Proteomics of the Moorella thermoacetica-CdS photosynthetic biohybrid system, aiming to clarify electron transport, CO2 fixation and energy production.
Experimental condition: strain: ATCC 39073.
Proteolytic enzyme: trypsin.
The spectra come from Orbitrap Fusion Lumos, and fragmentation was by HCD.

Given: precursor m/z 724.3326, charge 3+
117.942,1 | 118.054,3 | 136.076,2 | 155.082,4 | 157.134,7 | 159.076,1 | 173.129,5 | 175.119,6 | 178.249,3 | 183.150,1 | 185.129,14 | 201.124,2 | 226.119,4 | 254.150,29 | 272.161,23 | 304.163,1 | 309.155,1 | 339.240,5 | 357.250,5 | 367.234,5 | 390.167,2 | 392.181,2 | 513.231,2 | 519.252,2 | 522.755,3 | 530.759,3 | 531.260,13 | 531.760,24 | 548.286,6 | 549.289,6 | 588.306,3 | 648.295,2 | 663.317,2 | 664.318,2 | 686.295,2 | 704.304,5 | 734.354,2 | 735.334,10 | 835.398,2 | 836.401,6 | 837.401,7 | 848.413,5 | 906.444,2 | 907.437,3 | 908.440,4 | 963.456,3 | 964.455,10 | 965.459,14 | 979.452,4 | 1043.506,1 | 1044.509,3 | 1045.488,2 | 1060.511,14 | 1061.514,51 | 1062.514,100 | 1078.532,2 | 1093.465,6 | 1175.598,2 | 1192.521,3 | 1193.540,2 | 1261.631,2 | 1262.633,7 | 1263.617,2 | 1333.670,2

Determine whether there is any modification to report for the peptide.
No, nothing to report.

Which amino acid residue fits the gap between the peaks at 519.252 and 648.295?
Spacing 129.043 -> glutamate (E), residue mass 129.043.

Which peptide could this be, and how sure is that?
REEGMTPYEVMLSESQER (near certain)

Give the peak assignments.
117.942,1 [unassigned] | 118.054,3 [unassigned] | 136.076,2 [immonium Y] | 155.082,4 [unassigned] | 157.134,7 [unassigned] | 159.076,1 [unassigned] | 173.129,5 [unassigned] | 175.119,6 [y1] | 178.249,3 [unassigned] | 183.150,1 [unassigned] | 185.129,14 [unassigned] | 201.124,2 [unassigned] | 226.119,4 [unassigned] | 254.150,29 [unassigned] | 272.161,23 [unassigned] | 304.163,1 [y2] | 309.155,1 [unassigned] | 339.240,5 [unassigned] | 357.250,5 [unassigned] | 367.234,5 [unassigned] | 390.167,2 [internal PYE] | 392.181,2 [b7-H2O^2] | 513.231,2 [unassigned] | 519.252,2 [y4] | 522.755,3 [unassigned] | 530.759,3 [y9-H2O^2] | 531.260,13 [unassigned] | 531.760,24 [unassigned] | 548.286,6 [unassigned] | 549.289,6 [unassigned] | 588.306,3 [unassigned] | 648.295,2 [y5] | 663.317,2 [unassigned] | 664.318,2 [unassigned] | 686.295,2 [b6-H2O] | 704.304,5 [b6] | 734.354,2 [unassigned] | 735.334,10 [y6] | 835.398,2 [unassigned] | 836.401,6 [unassigned] | 837.401,7 [unassigned] | 848.413,5 [y7] | 906.444,2 [unassigned] | 907.437,3 [unassigned] | 908.440,4 [unassigned] | 963.456,3 [unassigned] | 964.455,10 [unassigned] | 965.459,14 [unassigned] | 979.452,4 [y8] | 1043.506,1 [unassigned] | 1044.509,3 [unassigned] | 1045.488,2 [unassigned] | 1060.511,14 [y9-H2O] | 1061.514,51 [unassigned] | 1062.514,100 [unassigned] | 1078.532,2 [y9] | 1093.465,6 [b9] | 1175.598,2 [unassigned] | 1192.521,3 [b10] | 1193.540,2 [unassigned] | 1261.631,2 [unassigned] | 1262.633,7 [unassigned] | 1263.617,2 [unassigned] | 1333.670,2 [unassigned]
Probably mixed in: IASLPGATADMLER, 2+, precursor 722.88. Ions: b2 185.13, b3 272.16, y4 548.29, y5 663.32, y6 734.35, y7 835.40, y9 963.46